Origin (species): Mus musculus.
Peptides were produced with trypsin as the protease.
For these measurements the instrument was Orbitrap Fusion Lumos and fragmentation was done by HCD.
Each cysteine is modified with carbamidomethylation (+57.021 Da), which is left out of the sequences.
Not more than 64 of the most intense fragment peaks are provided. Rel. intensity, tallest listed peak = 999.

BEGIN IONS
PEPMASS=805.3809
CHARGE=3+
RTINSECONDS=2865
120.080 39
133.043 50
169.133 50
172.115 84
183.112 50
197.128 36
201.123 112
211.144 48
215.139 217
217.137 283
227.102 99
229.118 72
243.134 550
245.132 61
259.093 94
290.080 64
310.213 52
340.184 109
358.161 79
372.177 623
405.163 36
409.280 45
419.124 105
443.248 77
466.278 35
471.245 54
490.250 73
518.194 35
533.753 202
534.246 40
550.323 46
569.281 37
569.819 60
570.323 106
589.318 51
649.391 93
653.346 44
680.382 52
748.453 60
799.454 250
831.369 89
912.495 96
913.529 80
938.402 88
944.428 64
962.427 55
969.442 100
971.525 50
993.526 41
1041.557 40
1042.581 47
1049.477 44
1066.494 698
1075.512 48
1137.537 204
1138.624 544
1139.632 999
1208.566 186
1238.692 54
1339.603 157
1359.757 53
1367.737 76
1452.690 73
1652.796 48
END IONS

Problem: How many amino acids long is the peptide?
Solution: Residues: 21.

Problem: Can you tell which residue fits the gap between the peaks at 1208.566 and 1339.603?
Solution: Between the peaks lies a gap of 131.037, matching methionine (M), for which the residue mass is 131.040.

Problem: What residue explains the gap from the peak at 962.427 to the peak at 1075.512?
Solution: The spacing comes out at 113.085. That corresponds to leucine or isoleucine (L/I), residue mass 113.084.

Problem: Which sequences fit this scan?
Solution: MICEEVSLLMAAPGGMEEYRK
Confidence in the match: confident, 99%

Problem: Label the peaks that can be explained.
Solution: y9 (1066.49), a2 (217.14), y10 (1137.54), y9++ (533.75), y11 (1208.57), y12 (1339.60), internal-CEE (419.12), y8 (969.44), internal-EEV (358.16), y13 (1452.69), b8-H2O (944.43), b2 (245.13), b8 (962.43), immonium C(cam) (133.04), b9 (1075.51), y15 (1652.80), y9-NH3 (1049.48), y10++ (569.28), b3 (405.16), y3 (466.28)
Probable second peptide in the scan: IEEVPELPLVVEDK, charge 2, m/z 804.94; its peaks: b2 (243.13), b3 (372.18), b4 (471.25), y4 (490.25), y5 (589.32), y7 (799.45), y10 (1138.62)